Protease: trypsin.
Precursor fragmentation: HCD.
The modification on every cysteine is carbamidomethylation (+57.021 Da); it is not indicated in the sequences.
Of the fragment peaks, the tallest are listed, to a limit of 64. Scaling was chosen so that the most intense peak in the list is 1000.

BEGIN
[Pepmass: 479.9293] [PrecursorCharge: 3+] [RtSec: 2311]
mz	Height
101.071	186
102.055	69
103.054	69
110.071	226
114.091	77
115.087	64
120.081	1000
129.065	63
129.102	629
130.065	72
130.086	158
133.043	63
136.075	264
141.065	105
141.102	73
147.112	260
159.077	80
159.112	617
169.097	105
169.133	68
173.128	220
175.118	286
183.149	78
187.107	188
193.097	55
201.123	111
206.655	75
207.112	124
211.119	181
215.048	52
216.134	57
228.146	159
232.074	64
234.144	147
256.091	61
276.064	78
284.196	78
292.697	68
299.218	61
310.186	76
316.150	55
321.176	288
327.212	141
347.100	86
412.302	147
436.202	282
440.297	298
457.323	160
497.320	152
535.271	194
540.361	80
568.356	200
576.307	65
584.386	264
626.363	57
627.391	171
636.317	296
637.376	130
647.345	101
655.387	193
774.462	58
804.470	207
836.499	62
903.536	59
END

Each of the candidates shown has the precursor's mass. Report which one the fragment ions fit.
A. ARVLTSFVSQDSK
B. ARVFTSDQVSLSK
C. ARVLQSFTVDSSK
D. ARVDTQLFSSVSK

Answer: C
Matching b and y ions: 5 for A, 4 for B, 11 for C and 4 for D.

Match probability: 0.99
Peak assignments:
mz,ion
101.07,immonium Q
120.08,immonium F
129.10,y1-H2O
130.09,y1-NH3
147.11,y1
173.13,int. TV-CO
201.12,int. TV
211.12,b2-NH3
216.13,y2-H2O
228.15,b2
234.14,y2
299.22,a3
310.19,b3-NH3
316.15,int. TVD
321.18,y3
327.21,b3
412.30,a4
436.20,y4
440.30,b4
497.32,int. RVLQ
535.27,y5
540.36,a5
568.36,b5
627.39,a6
636.32,y6
637.38,b6-H2O
655.39,b6